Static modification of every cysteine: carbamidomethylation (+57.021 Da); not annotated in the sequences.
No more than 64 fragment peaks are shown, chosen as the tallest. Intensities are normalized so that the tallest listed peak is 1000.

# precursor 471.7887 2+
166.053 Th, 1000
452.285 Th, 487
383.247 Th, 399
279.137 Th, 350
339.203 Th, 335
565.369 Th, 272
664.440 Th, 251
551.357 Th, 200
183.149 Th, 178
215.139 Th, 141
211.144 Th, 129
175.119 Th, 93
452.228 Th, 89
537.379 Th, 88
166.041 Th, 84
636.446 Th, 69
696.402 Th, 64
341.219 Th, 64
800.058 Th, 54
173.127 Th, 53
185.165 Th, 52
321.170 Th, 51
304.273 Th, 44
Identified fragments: 166.05 y1, 183.15 a2, 211.14 b2, 215.14 y2-CH4SO, 279.14 y2, 339.20 PIQ internal, 341.22 QLV internal, 452.29 b4, 537.38 a5, 551.36 PIQLV internal, 565.37 b5, 636.45 a6, 664.44 b6
Rank 1: LPIQLVLM(+15.99)
Certainty: near certain, 99%
PTMs: oxidation on M8; Formula: C44H79N9O11S; Theoretical neutral mass: 941.5620 Da; Error: +0.9 ppm; Explained intensity: 78%; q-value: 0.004; Source protein: Ferredoxin oxidoreductase (ENJ61_06580, A0A7C5Q589); Residues: 125-132; Organism: Aquifex aeolicus; Observed mass: 941.563 Da; Peptide ends: one end was not made by the enzyme; Stretches of unproven order: L1-P2, I3-Q4

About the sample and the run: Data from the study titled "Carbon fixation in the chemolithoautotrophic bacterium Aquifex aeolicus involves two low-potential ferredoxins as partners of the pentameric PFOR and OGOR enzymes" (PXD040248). Organism: Aquifex aeolicus. Sample conditions: strain: VF5; material: cells; medium: SME mineral medium with H2/CO2 and thiosulfate; time: late exponential phase; extract: soluble fraction. The protease here was trypsin. Tandem mass spectra were obtained on Q Exactive by means of HCD fragmentation.